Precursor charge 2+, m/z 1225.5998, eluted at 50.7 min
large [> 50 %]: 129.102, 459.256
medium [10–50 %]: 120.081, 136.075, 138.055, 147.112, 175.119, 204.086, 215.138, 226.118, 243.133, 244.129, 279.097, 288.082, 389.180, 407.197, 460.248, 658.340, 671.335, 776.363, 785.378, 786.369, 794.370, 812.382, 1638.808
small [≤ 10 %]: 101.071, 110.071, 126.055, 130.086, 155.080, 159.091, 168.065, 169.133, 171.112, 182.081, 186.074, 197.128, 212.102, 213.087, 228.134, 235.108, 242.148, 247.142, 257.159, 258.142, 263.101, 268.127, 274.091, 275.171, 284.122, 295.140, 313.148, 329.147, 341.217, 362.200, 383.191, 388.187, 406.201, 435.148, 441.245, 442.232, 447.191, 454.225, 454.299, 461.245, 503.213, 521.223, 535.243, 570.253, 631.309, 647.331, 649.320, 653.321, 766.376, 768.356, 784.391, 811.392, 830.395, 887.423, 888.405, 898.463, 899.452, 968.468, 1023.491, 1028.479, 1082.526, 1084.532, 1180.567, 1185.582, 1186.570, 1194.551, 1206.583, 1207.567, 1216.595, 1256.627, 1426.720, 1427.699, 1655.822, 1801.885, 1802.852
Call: Q[Deamidated]LYN[Deamidated]KYPDAVATWLNPDPSQK
Confidence: firm, 99%
Calculated monoisotopic mass: 2449.1802 Da | Precursor error: +2.0 ppm | Explained intensity: 61% | Protein: Osteopontin (SPP1, P10451) | Location: 31-51 | Organism: Homo sapiens | Precursor neutral mass: 2449.185 Da | Order not fixed by the main ion series: Q1-L2, P7-D8, A9-V10, P16-D17
Fragment ions: 459.256 (y4) | 129.102 (y1-H2O) | 136.075 (imm(Y)) | 671.335 (y6) | 244.129 (internal N[Deamidated]K) | 794.370 (b6-H2O) | 812.382 (b6) | 785.378 (y7) | 1638.808 (y15) | 243.133 (b2) | 215.138 (a2) | 147.112 (y1) | 279.097 (internal YN[Deamidated]) | 570.253 (internal YN[Deamidated]KY) | 441.245 (y4-H2O) | 1256.627 (y11) | 898.463 (y8) | 1084.532 (y9) | 313.148 (internal PSQ) | 521.223 (b4) | 275.171 (y2) | 649.320 (b5) | 258.142 (y2-NH3) | 242.148 (internal AVA) | 383.191 (internal PDAV) | 631.309 (b5-H2O) | 784.391 (a6) | 768.356 (y7-NH3) | 295.140 (internal PSQ-H2O) | 1216.595 (p-H2O^2) | 503.213 (b4-H2O) | 1185.582 (y10) | 130.086 (y1-NH3) | 284.122 (internal PDA) | 159.091 (imm(W)) | 388.187 (b3-H2O) | 101.071 (imm(Q)) | 406.201 (b3) | 228.134 (internal LN) | 442.232 (y4-NH3) | 362.200 (y3) | 653.321 (y6-H2O) | 213.087 (internal PD) | 1801.885 (y16) | 1194.551 (b10) | 212.102 (internal NP) | 171.112 (internal AV) | 811.392 (y15-NH3^2) | 257.159 (y2-H2O) | 1426.720 (y13)

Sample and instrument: The sample derives from Homo sapiens. Palaeoproteomic analysis of archaeological human dental calculus from a long-used mountain cemetery, spanning about 3000 BCE to 1400 CE. It traces dairy consumption, including the milk species, over time alongside isotope evidence for millet consumption. Each run is calculus from one individual, with one individual injected twice. Proteins were subjected to digestion with trypsin. Instrument for these spectra: Q Exactive HF.